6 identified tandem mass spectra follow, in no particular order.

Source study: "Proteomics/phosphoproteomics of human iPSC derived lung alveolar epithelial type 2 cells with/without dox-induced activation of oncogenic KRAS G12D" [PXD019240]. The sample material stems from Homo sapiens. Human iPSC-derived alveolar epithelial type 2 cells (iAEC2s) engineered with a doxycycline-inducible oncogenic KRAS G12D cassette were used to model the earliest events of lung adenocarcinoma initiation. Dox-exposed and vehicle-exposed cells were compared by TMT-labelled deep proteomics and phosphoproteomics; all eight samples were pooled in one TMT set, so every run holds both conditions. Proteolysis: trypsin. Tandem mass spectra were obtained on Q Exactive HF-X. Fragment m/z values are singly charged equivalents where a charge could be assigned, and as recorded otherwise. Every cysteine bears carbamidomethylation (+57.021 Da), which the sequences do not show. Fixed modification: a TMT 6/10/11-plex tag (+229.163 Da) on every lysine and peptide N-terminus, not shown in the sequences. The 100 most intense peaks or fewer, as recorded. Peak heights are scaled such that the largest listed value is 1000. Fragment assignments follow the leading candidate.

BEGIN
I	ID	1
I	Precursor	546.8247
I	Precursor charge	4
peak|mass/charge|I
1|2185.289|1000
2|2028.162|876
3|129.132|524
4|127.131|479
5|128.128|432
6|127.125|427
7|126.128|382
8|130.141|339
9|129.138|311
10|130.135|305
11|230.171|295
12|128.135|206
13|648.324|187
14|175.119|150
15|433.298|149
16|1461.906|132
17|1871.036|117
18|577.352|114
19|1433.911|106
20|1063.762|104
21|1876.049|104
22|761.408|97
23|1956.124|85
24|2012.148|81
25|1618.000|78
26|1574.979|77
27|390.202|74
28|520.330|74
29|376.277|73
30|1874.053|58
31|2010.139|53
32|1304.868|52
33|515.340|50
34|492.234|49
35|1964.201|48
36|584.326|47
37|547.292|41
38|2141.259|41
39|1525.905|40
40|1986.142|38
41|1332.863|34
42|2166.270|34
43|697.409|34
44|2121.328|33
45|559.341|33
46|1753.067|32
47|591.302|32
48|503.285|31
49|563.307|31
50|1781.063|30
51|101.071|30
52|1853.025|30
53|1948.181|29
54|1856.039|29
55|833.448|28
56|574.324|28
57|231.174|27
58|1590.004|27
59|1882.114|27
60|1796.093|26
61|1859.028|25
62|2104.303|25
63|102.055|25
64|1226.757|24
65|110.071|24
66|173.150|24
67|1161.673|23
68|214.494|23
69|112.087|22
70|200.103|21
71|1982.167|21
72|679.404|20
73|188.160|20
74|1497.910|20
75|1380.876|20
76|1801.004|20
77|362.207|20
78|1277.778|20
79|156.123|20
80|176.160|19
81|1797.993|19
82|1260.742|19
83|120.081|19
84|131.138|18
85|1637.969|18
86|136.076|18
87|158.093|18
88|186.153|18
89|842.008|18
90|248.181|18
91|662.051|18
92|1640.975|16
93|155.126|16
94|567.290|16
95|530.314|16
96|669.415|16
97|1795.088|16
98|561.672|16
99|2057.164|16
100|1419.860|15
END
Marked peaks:
- 175.119: y1
- 567.290: y4
- 1380.876: y7
- 1795.088: y11
- 390.202: b1
- 503.285: b2
- 574.324: b3
- 1161.673: b6
- 1260.742: b7
- 1618.000: b8
- 1781.063: b9
- 1882.114: b10
- 158.093: y1-NH3
- 362.207: a1
- 1590.004: a8
- 1753.067: a9
- 101.071: imm(Q)
- 102.055: imm(E)
- 112.087: imm(R-NH3)
- 136.076: imm(Y)
- 230.171: whole tag
- 126.128: reporter
- 127.125: reporter
- 127.131: reporter
- 128.128: reporter
- 128.135: reporter
- 129.132: reporter
- 129.138: reporter
- 130.135: reporter
- 130.141: reporter
- 131.138: reporter
- 231.174: whole tag M+1
- 1796.093: y11 M+1
Best hit: CLATEKVKYTQR
Certainty: strong, 90%

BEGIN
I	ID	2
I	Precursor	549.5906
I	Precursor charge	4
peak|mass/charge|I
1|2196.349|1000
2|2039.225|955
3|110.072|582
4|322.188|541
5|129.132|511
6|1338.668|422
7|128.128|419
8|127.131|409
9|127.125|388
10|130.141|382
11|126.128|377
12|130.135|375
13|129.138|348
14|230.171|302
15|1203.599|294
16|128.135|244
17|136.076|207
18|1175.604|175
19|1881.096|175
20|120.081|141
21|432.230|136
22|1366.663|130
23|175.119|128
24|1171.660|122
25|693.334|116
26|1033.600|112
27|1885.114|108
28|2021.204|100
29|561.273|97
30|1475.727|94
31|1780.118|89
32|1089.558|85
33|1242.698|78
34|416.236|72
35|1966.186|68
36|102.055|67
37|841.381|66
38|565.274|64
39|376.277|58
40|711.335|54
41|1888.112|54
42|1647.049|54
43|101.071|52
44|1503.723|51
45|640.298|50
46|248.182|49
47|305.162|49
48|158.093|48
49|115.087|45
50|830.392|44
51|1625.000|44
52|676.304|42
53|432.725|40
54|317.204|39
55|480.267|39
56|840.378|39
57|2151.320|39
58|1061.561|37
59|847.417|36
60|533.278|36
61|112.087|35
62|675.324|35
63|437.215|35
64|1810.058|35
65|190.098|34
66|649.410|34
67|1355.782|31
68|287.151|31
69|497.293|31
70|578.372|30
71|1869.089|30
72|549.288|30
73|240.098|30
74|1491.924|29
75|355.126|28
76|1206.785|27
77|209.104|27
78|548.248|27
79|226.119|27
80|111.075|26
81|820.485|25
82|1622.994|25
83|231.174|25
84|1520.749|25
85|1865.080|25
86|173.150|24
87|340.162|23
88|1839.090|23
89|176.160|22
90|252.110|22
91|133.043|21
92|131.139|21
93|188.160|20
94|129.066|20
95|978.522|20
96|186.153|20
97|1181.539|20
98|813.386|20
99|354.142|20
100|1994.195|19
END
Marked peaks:
- 376.277: y1
- 578.372: y3
- 649.410: y4
- 1206.785: y7
- 1780.118: y10
- 416.236: b2
- 102.055: imm(E)
- 230.171: whole tag
- 126.128: reporter
- 127.125: reporter
- 127.131: reporter
- 128.128: reporter
- 128.135: reporter
- 129.132: reporter
- 129.138: reporter
- 130.135: reporter
- 130.141: reporter
- 131.139: reporter
- 231.174: whole tag M+1
Best hit: ADSKESLKATTK
Certainty: strong, 90%

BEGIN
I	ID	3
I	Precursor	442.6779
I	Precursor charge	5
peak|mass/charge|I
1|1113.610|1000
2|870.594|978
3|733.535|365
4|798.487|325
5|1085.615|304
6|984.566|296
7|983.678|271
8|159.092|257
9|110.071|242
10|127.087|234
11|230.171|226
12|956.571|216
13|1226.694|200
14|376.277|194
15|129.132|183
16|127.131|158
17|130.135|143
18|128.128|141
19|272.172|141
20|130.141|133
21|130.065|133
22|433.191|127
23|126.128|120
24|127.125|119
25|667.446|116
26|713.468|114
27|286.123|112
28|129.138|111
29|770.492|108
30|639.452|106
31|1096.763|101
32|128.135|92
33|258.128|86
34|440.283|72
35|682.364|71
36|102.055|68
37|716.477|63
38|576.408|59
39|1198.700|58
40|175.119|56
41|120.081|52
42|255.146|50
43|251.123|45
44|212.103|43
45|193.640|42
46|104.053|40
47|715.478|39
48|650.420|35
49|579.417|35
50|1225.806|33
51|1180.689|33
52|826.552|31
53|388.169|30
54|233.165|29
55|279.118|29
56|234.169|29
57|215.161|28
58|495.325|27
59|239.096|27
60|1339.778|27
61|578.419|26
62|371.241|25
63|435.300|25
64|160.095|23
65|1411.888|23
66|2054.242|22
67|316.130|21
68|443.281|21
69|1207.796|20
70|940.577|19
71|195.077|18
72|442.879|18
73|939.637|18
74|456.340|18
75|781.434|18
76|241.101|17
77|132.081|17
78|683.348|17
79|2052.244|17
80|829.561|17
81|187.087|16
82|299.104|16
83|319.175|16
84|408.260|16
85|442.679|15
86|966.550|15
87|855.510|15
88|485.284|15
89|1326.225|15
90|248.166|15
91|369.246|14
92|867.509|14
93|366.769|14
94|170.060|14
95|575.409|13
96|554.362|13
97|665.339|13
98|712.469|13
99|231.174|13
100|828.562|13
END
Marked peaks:
- 376.277: y1
- 733.535: y2
- 870.594: y3
- 983.678: y4
- 1096.763: y5
- 1225.806: y6
- 1411.888: y7
- 193.640: b1^2
- 554.362: b3
- 667.446: b4
- 798.487: b5
- 984.566: b6
- 1113.610: b7
- 1226.694: b8
- 1339.778: b9
- 1207.796: y6-H2O
- 440.283: b2-NH3
- 650.420: b4-NH3
- 966.550: b6-H2O
- 639.452: a4
- 770.492: a5
- 956.571: a6
- 1085.615: a7
- 1198.700: a8
- 442.679: precursor^5
- 316.130: int WE
- 495.325: int HK
- 102.055: imm(E)
- 104.053: imm(M)
- 110.071: imm(H)
- 159.092: imm(W)
- 230.171: whole tag
- 126.128: reporter
- 127.125: reporter
- 127.131: reporter
- 128.128: reporter
- 128.135: reporter
- 129.132: reporter
- 129.138: reporter
- 130.135: reporter
- 130.141: reporter
- 160.095: imm(W) M+1
- 231.174: whole tag M+1
- 442.879: precursor^5 M+1
Best hit: RAPLMWELIHKK
Certainty: very strong, 99%

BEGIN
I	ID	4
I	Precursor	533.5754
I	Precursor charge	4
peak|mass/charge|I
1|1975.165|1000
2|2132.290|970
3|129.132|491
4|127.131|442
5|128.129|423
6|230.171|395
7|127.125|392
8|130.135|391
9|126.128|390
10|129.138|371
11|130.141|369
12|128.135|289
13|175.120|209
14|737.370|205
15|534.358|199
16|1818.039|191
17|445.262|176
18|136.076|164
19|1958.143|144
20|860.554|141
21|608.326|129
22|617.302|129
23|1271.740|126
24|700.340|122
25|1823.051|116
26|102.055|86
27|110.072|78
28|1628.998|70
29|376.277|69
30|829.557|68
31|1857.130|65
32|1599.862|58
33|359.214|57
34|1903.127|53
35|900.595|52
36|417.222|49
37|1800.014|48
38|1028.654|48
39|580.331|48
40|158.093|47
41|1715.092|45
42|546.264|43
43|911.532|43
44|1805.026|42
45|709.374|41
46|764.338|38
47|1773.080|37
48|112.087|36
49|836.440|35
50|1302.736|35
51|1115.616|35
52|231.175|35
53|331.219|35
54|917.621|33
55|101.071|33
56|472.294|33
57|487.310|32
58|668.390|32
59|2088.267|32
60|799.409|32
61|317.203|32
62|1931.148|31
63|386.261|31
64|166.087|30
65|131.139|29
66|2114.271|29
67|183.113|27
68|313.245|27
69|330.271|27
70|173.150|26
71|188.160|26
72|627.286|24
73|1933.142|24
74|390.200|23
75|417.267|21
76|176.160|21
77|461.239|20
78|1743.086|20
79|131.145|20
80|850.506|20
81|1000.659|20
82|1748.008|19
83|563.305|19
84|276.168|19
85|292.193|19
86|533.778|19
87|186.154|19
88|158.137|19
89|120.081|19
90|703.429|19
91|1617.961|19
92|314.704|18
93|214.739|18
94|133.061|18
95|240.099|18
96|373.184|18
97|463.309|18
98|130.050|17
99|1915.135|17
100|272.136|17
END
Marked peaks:
- 175.120: y1
- 276.168: y2
- 860.554: y5
- 1302.736: y9
- 1773.080: y11
- 359.214: b1
- 472.294: b2
- 829.557: b3
- 900.595: b4
- 1028.654: b5
- 1271.740: b7
- 1628.998: b8
- 158.093: y1-NH3
- 373.184: y3-NH3
- 331.219: a1
- 1000.659: a5
- 101.071: imm(Q)
- 102.055: imm(E)
- 112.087: imm(R-NH3)
- 230.171: whole tag
- 126.128: reporter
- 127.125: reporter
- 127.131: reporter
- 128.129: reporter
- 128.135: reporter
- 129.132: reporter
- 129.138: reporter
- 130.135: reporter
- 130.141: reporter
- 131.139: reporter
- 131.145: reporter
- 231.175: whole tag M+1
Best hit: EIKAQQDKLNTR
Certainty: strong, 90%

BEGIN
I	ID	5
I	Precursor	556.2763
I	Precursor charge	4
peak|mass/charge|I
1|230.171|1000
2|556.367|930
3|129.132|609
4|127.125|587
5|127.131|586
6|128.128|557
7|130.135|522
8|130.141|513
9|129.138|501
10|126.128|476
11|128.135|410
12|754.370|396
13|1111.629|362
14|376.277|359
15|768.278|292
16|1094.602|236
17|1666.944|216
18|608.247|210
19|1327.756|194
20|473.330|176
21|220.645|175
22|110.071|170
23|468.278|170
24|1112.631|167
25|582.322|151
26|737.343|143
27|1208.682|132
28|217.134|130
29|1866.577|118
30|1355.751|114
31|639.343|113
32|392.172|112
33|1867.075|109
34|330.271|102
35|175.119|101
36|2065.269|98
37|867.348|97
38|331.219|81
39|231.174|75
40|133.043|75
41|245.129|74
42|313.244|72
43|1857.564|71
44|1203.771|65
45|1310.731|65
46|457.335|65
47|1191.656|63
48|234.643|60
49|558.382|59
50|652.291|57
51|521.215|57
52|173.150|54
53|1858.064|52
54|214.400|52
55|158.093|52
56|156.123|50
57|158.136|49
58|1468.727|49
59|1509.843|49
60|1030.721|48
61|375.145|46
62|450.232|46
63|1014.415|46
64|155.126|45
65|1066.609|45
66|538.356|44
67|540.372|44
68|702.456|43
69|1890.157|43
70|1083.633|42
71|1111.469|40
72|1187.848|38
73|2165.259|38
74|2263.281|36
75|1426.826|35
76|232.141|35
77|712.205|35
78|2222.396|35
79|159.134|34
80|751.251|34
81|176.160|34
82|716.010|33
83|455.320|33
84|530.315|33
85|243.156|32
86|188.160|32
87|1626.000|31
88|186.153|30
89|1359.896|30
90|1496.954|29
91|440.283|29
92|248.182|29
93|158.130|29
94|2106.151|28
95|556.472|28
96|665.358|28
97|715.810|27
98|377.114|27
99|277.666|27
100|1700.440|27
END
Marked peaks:
- 175.119: y1
- 232.141: y2
- 392.172: y3
- 521.215: y4
- 608.247: y5
- 768.278: y6
- 867.348: y7
- 1014.415: y8
- 1111.469: y9
- 1468.727: y10
- 331.219: b1
- 468.278: b2
- 234.643: b2^2
- 582.322: b3
- 639.343: b4
- 754.370: b5
- 1111.629: b6
- 1208.682: b7
- 1355.751: b8
- 158.093: y1-NH3
- 375.145: y3-NH3
- 751.251: y6-NH3
- 737.343: b5-NH3
- 1094.602: b6-NH3
- 1191.656: b7-NH3
- 440.283: a2
- 1083.633: a6
- 1327.756: a8
- 217.134: int PF-CO
- 245.129: int PF
- 377.114: int CSE
- 455.320: int KP
- 530.315: int GDK
- 110.071: imm(H)
- 133.043: imm(C(cam))
- 230.171: whole tag
- 126.128: reporter
- 127.125: reporter
- 127.131: reporter
- 128.128: reporter
- 128.135: reporter
- 129.132: reporter
- 129.138: reporter
- 130.135: reporter
- 130.141: reporter
- 231.174: whole tag M+1
- 1112.631: b6 M+1
Best hit: THNGDKPFVCSECGR
Certainty: very strong, 99%

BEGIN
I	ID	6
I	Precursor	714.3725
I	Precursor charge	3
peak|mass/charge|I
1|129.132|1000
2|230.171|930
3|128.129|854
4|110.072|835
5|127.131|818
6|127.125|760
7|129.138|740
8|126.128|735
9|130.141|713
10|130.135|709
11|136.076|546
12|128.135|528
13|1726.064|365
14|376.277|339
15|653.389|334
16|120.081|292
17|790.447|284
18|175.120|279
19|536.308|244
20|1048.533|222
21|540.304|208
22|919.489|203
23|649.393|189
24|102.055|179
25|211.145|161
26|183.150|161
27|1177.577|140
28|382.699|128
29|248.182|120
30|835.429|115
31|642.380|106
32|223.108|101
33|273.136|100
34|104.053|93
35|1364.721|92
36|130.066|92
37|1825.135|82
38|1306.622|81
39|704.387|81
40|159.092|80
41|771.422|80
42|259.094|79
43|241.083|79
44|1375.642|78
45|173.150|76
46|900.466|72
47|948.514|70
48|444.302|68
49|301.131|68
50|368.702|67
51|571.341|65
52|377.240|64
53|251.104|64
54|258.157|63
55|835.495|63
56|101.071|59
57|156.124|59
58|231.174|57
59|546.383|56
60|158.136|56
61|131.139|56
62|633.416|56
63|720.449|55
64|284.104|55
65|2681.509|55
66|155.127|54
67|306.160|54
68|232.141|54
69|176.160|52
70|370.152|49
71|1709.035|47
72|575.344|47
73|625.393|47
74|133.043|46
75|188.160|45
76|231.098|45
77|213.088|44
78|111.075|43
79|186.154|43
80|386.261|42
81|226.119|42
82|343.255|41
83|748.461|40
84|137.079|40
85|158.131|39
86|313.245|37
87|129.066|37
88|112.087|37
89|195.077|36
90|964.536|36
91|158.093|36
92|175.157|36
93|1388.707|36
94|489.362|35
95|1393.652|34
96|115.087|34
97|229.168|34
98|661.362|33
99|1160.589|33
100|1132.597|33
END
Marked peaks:
- 376.277: y1
- 536.308: y2
- 649.393: y3
- 748.461: y4
- 835.495: y5
- 964.536: y6
- 377.240: b1
- 540.304: b2
- 653.389: b3
- 790.447: b4
- 919.489: b5
- 1048.533: b6
- 1177.577: b7
- 1306.622: b8
- 1393.652: b9
- 1375.642: b9-H2O
- 625.393: a3
- 231.098: int EE-CO
- 241.083: int EE-H2O
- 259.094: int EE
- 102.055: imm(E)
- 110.072: imm(H)
- 120.081: imm(F)
- 133.043: imm(C(cam))
- 136.076: imm(Y)
- 230.171: whole tag
- 126.128: reporter
- 127.125: reporter
- 127.131: reporter
- 128.129: reporter
- 128.135: reporter
- 129.132: reporter
- 129.138: reporter
- 130.135: reporter
- 130.141: reporter
- 131.139: reporter
- 111.075: imm(H) M+1
- 137.079: imm(Y) M+1
- 231.174: whole tag M+1
Best hit: FYIHEEEESVLCK
Certainty: very strong, 99%